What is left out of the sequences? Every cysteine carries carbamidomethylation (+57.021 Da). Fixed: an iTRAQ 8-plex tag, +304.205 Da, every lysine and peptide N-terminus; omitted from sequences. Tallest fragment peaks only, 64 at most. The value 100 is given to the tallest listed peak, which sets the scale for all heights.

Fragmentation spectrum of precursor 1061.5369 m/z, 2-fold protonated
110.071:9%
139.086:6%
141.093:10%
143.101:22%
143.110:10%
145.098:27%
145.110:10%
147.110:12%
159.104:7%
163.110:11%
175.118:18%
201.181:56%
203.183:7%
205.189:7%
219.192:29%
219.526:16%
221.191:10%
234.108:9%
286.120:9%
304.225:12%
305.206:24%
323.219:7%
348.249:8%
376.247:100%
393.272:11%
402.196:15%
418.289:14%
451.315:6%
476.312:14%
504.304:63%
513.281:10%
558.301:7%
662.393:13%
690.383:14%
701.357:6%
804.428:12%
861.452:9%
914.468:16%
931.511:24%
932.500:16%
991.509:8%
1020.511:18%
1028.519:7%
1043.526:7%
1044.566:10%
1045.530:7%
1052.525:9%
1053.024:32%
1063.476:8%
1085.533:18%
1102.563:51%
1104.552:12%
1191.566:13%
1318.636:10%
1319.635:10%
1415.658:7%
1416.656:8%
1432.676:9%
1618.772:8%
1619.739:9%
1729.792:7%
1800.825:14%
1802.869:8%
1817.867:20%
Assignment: AQWNTDGNPLYRPATN
ID confidence: 99%
Also possible: none found
Formula: C86[13C]7H140N27[15N]O29 | Calculated monoisotopic mass: 2121.0546 Da | Error: +2.2 ppm | Matched intensity: 51% | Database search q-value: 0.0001 | Specificity: one end was not made by the enzyme | Order taken from the database: T5-D6, P9-Y11, P13-A14, T15-N16
Peaks accounted for: {"b1": 376.247, "b2": 504.304, "y10": 1102.563, "prec-NH3^2+": 1053.024, "y8": 931.511, "y10-NH3": 1085.533, "b6": 1020.511, "y8-NH3": 914.468, "y4": 402.196, "a2": 476.312, "b3": 690.383, "a3": 662.393, "b8": 1191.566, "b4": 804.428, "y12 13C": 1319.635, "y12": 1318.636, "y13": 1432.676, "y2": 234.108, "prec-H2O^2+": 1052.525, "a1": 348.249, "y14": 1618.772, "y13-NH3 13C": 1416.656, "y15-NH3": 1729.792, "y5": 558.301, "y9": 1045.530, "y9-NH3": 1028.519, "y13-NH3": 1415.658}

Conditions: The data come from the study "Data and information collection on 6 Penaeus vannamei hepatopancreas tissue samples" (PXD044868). This sample is of Penaeus vannamei origin. Conditions of this sample: material: hepatopancreas; treatment: white spot syndrome virus infection; time: 12 h post infection. The peptides result from digestion with trypsin. Which instrument? Q Exactive HF.